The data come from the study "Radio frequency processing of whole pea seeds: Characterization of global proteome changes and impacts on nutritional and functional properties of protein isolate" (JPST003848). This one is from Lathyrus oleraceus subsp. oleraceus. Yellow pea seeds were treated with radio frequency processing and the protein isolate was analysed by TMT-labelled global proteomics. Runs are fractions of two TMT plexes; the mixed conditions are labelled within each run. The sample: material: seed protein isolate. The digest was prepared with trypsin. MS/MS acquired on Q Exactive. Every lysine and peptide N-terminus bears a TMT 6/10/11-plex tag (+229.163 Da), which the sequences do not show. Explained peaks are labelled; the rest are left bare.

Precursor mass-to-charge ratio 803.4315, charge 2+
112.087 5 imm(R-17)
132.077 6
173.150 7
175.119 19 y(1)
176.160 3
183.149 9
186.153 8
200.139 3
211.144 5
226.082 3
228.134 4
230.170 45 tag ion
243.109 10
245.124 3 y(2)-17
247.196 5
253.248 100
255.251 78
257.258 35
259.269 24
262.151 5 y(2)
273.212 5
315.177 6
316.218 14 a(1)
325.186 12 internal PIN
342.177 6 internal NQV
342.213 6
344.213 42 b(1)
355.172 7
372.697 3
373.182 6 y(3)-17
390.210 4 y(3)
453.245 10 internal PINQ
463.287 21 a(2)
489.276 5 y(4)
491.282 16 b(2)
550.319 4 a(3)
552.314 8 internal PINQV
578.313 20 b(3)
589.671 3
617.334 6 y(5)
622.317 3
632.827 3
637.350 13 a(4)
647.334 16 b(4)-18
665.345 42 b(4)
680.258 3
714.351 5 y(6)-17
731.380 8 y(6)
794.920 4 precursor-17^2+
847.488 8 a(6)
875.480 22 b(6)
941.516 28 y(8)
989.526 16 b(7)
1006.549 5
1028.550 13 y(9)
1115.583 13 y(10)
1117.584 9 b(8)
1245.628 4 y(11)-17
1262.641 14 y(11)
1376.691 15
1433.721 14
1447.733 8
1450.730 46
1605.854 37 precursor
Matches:
- NFSSPINQVQSR (prob. 0.99)
Chemical formula: C66[13C]4H113N20[15N]O22 | Calculated mass: 1604.8474 Da | Precursor mass error: +0.7 ppm | Explained intensity: 54% | Backbone bonds with an ion: 10 of 11 | Order not fixed by the main ion series: P5-I6